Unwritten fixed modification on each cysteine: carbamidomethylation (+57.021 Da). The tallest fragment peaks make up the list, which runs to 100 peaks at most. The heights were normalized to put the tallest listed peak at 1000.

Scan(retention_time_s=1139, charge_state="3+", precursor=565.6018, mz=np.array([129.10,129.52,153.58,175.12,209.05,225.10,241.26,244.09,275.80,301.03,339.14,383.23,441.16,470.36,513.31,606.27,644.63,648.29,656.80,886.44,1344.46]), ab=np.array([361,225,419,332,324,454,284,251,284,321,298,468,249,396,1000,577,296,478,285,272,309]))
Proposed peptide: KAEADSHEASAGGTPPVA
Confidence: 60%
Runners-up: n/a
Ions assigned: 383.23: y4, 648.29: y14 2+, 606.27: b13 2+, 656.80: b14 2+

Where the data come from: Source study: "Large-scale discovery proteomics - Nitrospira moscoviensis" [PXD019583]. Taxon: Nitrospira moscoviensis. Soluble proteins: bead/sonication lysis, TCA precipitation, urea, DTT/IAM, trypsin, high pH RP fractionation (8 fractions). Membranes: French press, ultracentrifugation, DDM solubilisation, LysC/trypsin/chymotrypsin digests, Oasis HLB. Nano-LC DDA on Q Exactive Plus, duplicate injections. Conditions of this sample: run type: fraction series; strain: M-1; genome: NZ_CP011801.1; material: cells; medium: NOB mineral salts medium with nitrite; setting: membrane bioreactor, steady state; extract: soluble protein fraction, high pH reversed-phase fractionated; fraction: high pH fraction 8. Proteins were proteolysed with trypsin.